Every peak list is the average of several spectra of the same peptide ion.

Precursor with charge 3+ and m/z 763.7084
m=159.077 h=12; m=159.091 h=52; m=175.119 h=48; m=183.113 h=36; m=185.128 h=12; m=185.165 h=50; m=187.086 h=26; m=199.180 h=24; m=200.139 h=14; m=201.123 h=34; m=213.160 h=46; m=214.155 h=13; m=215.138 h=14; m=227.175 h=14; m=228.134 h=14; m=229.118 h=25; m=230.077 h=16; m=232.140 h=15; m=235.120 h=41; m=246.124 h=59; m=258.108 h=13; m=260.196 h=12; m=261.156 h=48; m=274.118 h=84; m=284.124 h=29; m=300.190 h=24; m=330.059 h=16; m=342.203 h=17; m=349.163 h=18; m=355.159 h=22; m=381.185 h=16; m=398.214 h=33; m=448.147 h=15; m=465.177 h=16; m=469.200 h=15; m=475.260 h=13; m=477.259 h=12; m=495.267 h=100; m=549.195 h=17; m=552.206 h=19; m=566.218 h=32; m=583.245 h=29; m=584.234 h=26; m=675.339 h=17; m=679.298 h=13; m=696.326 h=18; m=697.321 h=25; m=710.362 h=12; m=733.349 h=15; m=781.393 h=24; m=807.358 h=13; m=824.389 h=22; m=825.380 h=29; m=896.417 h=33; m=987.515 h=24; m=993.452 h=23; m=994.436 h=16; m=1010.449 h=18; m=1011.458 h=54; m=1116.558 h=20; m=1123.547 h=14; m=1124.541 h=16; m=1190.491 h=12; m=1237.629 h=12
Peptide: LDPGEANNIQLIN(deam)DANTPHNK (strong)
Molecular formula: C96H153N29O36
Explained intensity: 39%
Order not fixed by the main ion series: L1-D2, P3-N7, N8-Q10, N16-T17, N20-K21
Fragment annotation: y2 (261.156), y3 (398.214), y4 (495.267), y6 (710.362), y7 (781.393), y8 (896.417), y9 (1011.458), y10 (1124.541), y11 (1237.629), b2 (229.118), b7 (697.321), y3-NH3 (381.185), y4-H2O (477.259), y9-H2O (993.452), y9-NH3 (994.436), b7-H2O (679.298), a2 (201.123), int(GEA) (258.108), int(PGE) (284.124), int(LIN(deam)) (342.203), int(PHN) (349.163), int(PGEA) (355.159), int(PGEAN) (469.200), int(PGEANN) (583.245)

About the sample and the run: The sample analysed here came from Escherichia coli. The peptide ions were fragmented by HCD.